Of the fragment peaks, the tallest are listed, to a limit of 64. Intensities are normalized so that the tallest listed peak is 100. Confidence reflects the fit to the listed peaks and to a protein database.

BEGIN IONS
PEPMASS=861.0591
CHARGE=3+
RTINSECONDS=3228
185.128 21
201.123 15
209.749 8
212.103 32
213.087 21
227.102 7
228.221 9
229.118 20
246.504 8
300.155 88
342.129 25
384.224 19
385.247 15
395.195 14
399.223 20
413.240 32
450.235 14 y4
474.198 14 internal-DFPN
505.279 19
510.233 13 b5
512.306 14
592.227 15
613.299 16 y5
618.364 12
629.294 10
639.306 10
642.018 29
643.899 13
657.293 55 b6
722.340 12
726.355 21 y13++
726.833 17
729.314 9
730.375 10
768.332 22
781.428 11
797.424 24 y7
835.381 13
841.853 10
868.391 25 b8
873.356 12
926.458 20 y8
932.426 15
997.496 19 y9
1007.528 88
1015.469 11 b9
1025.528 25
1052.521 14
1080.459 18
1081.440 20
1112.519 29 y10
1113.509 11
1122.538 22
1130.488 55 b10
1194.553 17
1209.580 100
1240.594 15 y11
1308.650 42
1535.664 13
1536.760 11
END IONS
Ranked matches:
1. GSIHDFPNFDPNQDAEALYTAMK - confident, 99%
Explained intensity: 25% | Cleavages seen: 12 of 22 | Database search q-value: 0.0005 | Observed mass: 2580.155 Da | Order not shown by the fragments: G1-D5, P7-N8, P11-N12, A17-L18, T20-K23

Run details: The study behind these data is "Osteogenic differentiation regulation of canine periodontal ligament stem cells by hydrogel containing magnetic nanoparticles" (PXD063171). Species sampled: Canis lupus lupus. Sample conditions: material: periodontal ligament stem cells. Proteins were proteolysed with trypsin. The spectra were recorded on Q Exactive.